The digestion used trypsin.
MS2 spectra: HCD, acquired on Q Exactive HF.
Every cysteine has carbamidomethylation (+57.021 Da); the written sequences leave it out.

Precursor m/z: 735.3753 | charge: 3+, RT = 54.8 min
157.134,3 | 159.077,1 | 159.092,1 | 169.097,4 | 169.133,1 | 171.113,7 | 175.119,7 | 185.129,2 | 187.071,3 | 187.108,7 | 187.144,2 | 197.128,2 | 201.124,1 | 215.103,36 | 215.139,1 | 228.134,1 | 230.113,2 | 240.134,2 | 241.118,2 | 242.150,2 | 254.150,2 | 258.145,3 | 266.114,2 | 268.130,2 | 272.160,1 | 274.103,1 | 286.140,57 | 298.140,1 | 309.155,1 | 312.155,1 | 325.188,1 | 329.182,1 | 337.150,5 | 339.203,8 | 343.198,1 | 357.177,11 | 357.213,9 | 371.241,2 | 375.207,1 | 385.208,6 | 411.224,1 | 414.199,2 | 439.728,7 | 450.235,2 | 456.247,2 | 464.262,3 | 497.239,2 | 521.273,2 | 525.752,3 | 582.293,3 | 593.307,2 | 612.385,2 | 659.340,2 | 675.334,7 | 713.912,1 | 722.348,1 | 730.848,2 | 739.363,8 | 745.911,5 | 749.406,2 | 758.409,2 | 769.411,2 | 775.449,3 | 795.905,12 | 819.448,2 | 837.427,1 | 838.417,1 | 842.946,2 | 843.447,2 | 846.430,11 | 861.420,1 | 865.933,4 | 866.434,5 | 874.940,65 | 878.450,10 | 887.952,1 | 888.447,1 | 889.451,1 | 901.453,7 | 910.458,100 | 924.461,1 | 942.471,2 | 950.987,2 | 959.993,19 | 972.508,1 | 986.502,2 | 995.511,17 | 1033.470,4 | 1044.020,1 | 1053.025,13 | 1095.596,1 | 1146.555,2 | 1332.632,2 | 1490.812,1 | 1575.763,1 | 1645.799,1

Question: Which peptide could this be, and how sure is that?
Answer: VDAVAGTLQWLGDEREFAAR
P(correct): 99%

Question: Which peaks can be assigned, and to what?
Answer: 175.12 = y1, 464.26 = y4, 593.31 = y5, 749.41 = y6, 375.21 = y6++, 878.45 = y7, 439.73 = y7++, 497.24 = y8++, 525.75 = y9++, 582.29 = y10++, 675.33 = y11++, 739.36 = y12++, 795.91 = y13++, 846.43 = y14++, 874.94 = y15++, 910.46 = y16++, 959.99 = y17++, 995.51 = y18++, 1053.03 = y19++, 215.10 = b2, 286.14 = b3, 385.21 = b4, 456.25 = b5, 861.42 = y7-NH3, 1033.47 = y9-NH3, 1146.56 = y10-NH3, 1332.63 = y11-NH3, 730.85 = y12-NH3++, 837.43 = y14-H2O++, 865.93 = y15-H2O++, 866.43 = y15-NH3++, 901.45 = y16-H2O++, 950.99 = y17-H2O++, 986.50 = y18-H2O++, 1044.02 = y19-H2O++, 268.13 = b3-H2O, 187.11 = a2, 258.15 = a3, 357.21 = a4, 159.08 = int(GT), 171.11 = int(AV), 187.07 = int(DA), 187.14 = int(TL-CO), 197.13 = int(TL-H2O), 215.14 = int(TL), 228.13 = int(VAG), 230.11 = int(AGT), 242.15 = int(LQ), 254.15 = int(GTL-H2O), 272.16 = int(GTL), 325.19 = int(TLQ-H2O), 329.18 = int(VAGT), 343.20 = int(TLQ), 357.18 = int(DAVA), 159.09 = imm W

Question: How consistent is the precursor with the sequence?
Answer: We calculate m/z 735.3747, so the error is +0.9 ppm.

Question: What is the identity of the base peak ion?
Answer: The m/z 910.458 peak is y16++, meaning the last 16 residues (AGTLQWLGDEREFAAR), charge 2+.

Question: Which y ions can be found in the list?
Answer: y1, y4, y5, y6, y7, y8, y9, y10, y11, y12, y13, y14, y15, y16, y17, y18 and y19.

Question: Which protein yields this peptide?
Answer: Phosphogluconate dehydratase (edd1, Q0KCF2), residues 550 to 569.